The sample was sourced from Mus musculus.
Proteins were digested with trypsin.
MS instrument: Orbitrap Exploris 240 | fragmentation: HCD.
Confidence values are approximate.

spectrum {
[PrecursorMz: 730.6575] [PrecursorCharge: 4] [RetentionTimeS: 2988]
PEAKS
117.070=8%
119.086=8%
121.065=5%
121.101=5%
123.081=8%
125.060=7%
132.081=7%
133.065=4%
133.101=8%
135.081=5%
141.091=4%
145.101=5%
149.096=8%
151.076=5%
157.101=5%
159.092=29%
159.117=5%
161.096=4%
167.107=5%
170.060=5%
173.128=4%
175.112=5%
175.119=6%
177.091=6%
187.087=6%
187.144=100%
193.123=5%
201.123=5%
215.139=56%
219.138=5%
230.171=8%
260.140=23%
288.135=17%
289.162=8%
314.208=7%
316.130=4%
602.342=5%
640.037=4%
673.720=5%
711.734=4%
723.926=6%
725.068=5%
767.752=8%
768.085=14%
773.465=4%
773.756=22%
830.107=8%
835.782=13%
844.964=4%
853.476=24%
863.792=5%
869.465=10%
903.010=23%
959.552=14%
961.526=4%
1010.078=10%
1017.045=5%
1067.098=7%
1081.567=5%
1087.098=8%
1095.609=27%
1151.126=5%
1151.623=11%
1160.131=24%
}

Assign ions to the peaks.
m/z 175.119: y1 +R
m/z 289.162: y2 +N
m/z 961.526: y6
m/z 723.926: y8^2 +QK[TMT6plex]
m/z 773.465: y9^2 +V
m/z 853.476: y10^2 +C[Carbamidomethyl]
m/z 903.010: y11^2 +V
m/z 602.342: y11^3
m/z 959.552: y12^2 +L
m/z 640.037: y12^3
m/z 1010.078: y13^2 +T
m/z 673.720: y13^3
m/z 1067.098: y14^2 +N
m/z 711.734: y14^3
m/z 1095.609: y15^2 +G
m/z 1160.131: y16^2 +E
m/z 773.756: y16^3
m/z 835.782: y17^3 +W
m/z 869.465: y18^3 +T
m/z 215.139: b2 +TL
m/z 314.208: b3 +V
m/z 844.964: y10-NH3^2
m/z 1087.098: y15-NH3^2
m/z 1151.126: y16-H2O^2
m/z 1151.623: y16-NH3^2
m/z 187.144: a2
m/z 173.128: VT-CO internal
m/z 201.123: VT internal
m/z 260.140: TW-CO internal
m/z 288.135: TW internal
m/z 316.130: WE internal
m/z 159.092: immonium W
m/z 230.171: whole tag

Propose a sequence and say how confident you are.
TLVTWEGNTLVC[Carbamidomethyl]VQK[TMT6plex]GEK[TMT6plex]ENR - confident, 99%

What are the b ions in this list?
b2 and b3.

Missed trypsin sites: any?
Count: 2. Location: after K15 and K18.

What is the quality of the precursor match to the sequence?
Referenced to the computed m/z of 730.6495, the error is +10.9 ppm.

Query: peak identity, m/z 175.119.
m/z 175.119 represents y1, namely the last residue (R), charge 1+.